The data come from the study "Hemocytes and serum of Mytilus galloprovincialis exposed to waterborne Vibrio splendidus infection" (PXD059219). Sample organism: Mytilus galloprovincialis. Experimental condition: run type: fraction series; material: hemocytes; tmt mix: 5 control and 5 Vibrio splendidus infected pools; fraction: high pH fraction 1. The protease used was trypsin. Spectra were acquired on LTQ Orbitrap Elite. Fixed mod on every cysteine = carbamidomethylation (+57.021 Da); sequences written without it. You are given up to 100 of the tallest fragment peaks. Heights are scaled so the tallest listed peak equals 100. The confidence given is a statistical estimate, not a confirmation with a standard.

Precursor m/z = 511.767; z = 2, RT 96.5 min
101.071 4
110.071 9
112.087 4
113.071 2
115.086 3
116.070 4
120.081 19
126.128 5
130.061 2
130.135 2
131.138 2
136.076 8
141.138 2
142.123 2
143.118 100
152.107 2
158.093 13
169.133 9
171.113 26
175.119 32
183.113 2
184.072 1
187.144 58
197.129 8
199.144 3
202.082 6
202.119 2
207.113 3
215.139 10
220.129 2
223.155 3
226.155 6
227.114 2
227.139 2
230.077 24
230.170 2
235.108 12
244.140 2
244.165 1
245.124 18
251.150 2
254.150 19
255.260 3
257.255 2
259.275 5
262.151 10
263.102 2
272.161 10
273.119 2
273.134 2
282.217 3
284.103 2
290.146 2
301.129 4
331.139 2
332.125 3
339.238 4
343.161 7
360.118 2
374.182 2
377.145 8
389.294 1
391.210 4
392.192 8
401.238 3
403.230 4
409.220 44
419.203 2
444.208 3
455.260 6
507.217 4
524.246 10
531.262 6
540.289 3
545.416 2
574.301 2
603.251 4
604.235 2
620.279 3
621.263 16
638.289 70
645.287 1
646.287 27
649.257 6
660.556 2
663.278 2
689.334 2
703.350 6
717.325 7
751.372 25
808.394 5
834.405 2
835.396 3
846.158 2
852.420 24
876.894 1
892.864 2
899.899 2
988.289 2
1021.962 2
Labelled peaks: y(1) +R (175.119) | y(2) +S (262.151) | y(3) +F (409.220) | y(4) +D (524.246) | y(5) +N (638.289) | y(6) +I (751.372) | y(7) +T (852.420) | b(2) +GL (171.113) | b(3) +T (272.161) | y(1)-NH3 (158.093) | y(2)-H2O (244.140) | y(2)-NH3 (245.124) | y(3)-H2O (391.210) | y(3)-NH3 (392.192) | y(4)-NH3 (507.217) | y(5)-H2O (620.279) | y(5)-NH3 (621.263) | y(7)-H2O (834.405) | y(7)-NH3 (835.396) | b(3)-H2O (254.150) | a(2) (143.118) | a(3) (244.165) | internal LT-CO (187.144) | internal LT-H2O (197.129) | internal ND-CO (202.082) | internal FS-CO (207.113) | internal LT (215.139) | internal ND (230.077) | internal FS (235.108) | internal DF (263.102) | internal IND (343.161) | internal NDF (377.145) | internal TIND (444.208) | imm. R-NH3 (112.087) | imm. F (120.081)
Candidate sequences:
- GLTINDFSR	99%
Calculated mass: 1021.5193 Da; Share of listed intensity explained: 73%; Cleavages seen: 7 of 8; Precursor neutral mass: 1021.519 Da; Order not shown by the fragments: G1-L2